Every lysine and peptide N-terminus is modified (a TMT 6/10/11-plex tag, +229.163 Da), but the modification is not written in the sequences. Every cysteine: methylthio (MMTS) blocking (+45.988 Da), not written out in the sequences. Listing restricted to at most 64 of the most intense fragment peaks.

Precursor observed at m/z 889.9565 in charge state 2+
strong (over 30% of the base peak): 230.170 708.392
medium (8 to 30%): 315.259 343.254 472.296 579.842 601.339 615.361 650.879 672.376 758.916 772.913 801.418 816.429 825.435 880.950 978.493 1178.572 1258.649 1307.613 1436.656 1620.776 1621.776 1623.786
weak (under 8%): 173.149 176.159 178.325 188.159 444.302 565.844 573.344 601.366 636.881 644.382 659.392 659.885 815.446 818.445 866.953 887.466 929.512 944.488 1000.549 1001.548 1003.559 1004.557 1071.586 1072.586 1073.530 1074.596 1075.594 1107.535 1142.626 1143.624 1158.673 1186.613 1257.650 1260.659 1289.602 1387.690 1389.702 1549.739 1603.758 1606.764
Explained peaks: 978.493 [y7], 1107.535 [y8 +E], 1178.572 [y9 +A], 1307.613 [y10 +E], 1436.656 [y11 +E], 343.254 [b1 +L], 472.296 [b2 +E], 601.339 [b3 +E], 672.376 [b4 +A], 801.418 [b5 +E], 1158.673 [b6 +K], 579.842 [b6(2+)], 615.361 [b7(2+) +A], 650.879 [b8(2+) +A], 708.392 [b9(2+) +D], 772.913 [b10(2+) +E], 816.429 [b11(2+) +S], 1289.602 [y10-H2O], 315.259 [a1], 444.302 [a2], 573.344 [a3], 644.382 [a4], 880.950 [prec-H2O(2+)], 230.170 [intact tag]
What it could be:
  LEEAEKAADESE [near certain, 99%]
Chemical formula: C69[13C]8H125N15[15N]2O30 | Theoretical neutral mass: 1777.8987 Da | Precursor mass error: -0.2 ppm | Share of listed intensity explained: 66% | Backbone bonds with an ion: 11 of 11 | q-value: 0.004 | Peptide ends: one end was not made by the enzyme | Order not fixed by the main ion series: none

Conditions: Species of origin: Mus musculus. Experimental condition: strain: C57BL/6J; material: quadriceps muscle; extract: TiO2 phosphopeptide enrichment (acetyl-lysine flow-through); sex: female; mixed groups: young, aged, aged + Corylin, pooled reference. Proteins were cut into peptides with trypsin. The instrument was Orbitrap Fusion Lumos.